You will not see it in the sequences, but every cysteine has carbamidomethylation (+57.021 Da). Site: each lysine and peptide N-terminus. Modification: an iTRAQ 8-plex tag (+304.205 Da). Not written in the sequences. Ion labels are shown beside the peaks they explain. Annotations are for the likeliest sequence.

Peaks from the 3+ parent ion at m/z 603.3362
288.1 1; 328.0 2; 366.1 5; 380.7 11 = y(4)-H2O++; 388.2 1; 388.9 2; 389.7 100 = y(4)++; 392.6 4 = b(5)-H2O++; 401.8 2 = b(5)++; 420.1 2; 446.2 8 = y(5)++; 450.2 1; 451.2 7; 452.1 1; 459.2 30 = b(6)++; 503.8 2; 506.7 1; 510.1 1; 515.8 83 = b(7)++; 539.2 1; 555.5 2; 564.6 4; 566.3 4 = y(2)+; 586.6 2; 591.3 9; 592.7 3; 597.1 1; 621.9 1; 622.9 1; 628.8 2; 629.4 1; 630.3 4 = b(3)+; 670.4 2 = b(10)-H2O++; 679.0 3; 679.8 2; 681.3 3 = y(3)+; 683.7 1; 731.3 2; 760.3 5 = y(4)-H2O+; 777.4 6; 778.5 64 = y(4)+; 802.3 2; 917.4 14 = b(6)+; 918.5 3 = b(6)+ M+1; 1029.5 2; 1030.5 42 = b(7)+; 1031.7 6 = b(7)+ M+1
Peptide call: DPLTADLPDDK, 0.99
Intensity explained: 84%; Cleavages seen: 6 of 10; Observed mass: 1806.987 Da; Residues whose order the peaks leave open: D1-L3, T4-A5, D10-K11

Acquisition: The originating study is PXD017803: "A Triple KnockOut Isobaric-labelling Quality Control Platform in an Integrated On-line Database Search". The material is from Saccharomyces cerevisiae. Proteolytic enzyme: trypsin. The data were collected using CID fragmentation. Fragments were measured at unit resolution, so match them within 0.5 m/z.